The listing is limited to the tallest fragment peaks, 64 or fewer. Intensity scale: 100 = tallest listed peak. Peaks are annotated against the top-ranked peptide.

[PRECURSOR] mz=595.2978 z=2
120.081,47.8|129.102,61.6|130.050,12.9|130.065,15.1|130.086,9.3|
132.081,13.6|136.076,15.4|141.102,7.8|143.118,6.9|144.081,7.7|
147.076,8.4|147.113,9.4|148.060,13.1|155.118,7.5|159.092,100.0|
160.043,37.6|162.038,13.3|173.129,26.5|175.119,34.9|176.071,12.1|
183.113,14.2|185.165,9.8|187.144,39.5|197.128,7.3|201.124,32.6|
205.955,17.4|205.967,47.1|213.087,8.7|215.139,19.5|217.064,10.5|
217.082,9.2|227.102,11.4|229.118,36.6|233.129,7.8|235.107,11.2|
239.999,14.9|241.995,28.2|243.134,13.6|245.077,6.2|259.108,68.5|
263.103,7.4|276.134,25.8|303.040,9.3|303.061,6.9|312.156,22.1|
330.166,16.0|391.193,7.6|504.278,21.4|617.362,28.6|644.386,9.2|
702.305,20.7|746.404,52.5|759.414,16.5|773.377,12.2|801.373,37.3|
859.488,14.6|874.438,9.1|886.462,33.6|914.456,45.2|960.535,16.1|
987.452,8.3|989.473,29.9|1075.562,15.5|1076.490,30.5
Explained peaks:
ion	m/z
y2 +WA	276.134
y5 +RVI	644.386
y6 +D	759.414
y7 +D	874.438
y8 +D	989.473
y9 +S	1076.490
b2 +LS	201.124
b6	702.305
b7 +V	801.373
b8 +I	914.456
b2-H2O	183.113
a2	173.129
a7	773.377
a8	886.462
immonium W	159.092
Hits: {"LSDDDRVIWA": "confident, 99%"}
Theoretical neutral mass: 1188.5775 Da | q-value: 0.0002 | Organism: Homo sapiens | Precursor neutral mass: 1188.581 Da | Termini: one end was not made by the enzyme | Residues the ladder does not order: W9-A10

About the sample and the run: The sample was obtained from Homo sapiens. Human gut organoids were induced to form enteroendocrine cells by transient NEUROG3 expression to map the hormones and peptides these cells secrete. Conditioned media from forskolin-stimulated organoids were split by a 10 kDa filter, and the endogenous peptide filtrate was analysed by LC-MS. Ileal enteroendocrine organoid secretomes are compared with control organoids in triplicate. Experimental condition: material: organoid conditioned medium; treatment: forskolin; dose: 10 µM; time: 24 h secretion after 5 days differentiation; extract: 10 kDa filtrate, endogenous peptides. The proteins had been digested by trypsin. MS2 spectra: HCD, acquired on Q Exactive HF.